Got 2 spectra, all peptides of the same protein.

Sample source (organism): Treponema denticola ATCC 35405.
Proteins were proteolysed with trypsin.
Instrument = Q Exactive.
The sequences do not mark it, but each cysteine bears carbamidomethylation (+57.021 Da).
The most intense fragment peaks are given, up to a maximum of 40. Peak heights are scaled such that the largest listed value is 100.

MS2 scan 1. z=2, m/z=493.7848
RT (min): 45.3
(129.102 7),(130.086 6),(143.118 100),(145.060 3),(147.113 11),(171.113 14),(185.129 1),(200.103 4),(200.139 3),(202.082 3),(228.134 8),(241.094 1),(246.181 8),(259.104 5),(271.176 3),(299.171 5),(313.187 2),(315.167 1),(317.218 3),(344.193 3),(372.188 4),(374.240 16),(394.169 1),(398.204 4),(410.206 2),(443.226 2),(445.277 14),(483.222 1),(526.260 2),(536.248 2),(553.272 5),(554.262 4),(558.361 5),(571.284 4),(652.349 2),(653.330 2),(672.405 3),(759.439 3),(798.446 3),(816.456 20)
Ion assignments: y1-H2O at 129.102 | y1-NH3 at 130.086 | a2 at 143.118 | internal-GS at 145.060 | y1 at 147.113 | b2 at 171.113 | internal-LA at 185.129 | internal-AGA at 200.103 | a3 at 200.139 | internal-SN at 202.082 | b3 at 228.134 | internal-GSN-H2O at 241.094 | y2 at 246.181 | internal-GSN at 259.104 | internal-NLA at 299.171 | internal-LAGA at 313.187 | b4 at 315.167 | y3 at 317.218 | internal-IGSN at 372.188 | y4 at 374.240 | y5 at 445.277 | y6 at 558.361 | b8-NH3 at 653.330 | y7 at 672.405 | y8 at 759.439 | y9-H2O at 798.446 | y9 at 816.456
Proposed peptides:
  GIGSNLAGAVK, probability 99%

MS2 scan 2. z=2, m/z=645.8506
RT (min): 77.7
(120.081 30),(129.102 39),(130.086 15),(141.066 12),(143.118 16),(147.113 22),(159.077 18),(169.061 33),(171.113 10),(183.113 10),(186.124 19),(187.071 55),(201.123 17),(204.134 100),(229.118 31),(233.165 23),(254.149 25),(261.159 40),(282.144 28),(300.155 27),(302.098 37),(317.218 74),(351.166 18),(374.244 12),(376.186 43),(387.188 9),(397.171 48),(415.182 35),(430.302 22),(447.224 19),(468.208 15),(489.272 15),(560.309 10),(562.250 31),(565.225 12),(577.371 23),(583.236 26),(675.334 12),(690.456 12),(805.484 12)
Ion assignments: imm. F at 120.081 | y1-H2O at 129.102 | y1-NH3 at 130.086 | internal-GL-CO at 143.118 | y1 at 147.113 | a2 at 159.077 | b2-H2O at 169.061 | internal-GL at 171.113 | y2-H2O at 186.124 | b2 at 187.071 | internal-LD-CO at 201.123 | y2 at 204.134 | internal-LD at 229.118 | internal-IF-CO at 233.165 | internal-IF at 261.159 | b3-H2O at 282.144 | b3 at 300.155 | internal-DAD at 302.098 | y3 at 317.218 | internal-IFI at 374.244 | internal-DIF at 376.186 | a4 at 387.188 | b4-H2O at 397.171 | b4 at 415.182 | y4 at 430.302 | internal-ADIF at 447.224 | b5-H2O at 468.208 | internal-DIFI at 489.272 | y5 at 577.371 | b6-H2O at 583.236 | y6 at 690.456 | y7 at 805.484
Proposed peptides:
  EGLDADIFIIGK, probability 99%

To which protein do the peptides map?
Antigen, putative (TDE_2699, Q73J77).

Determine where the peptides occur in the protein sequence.
GIGSNLAGAVK (56-66), EGLDADIFIIGK (88-99).

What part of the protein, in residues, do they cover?
23 of 555 residues, which is 4%.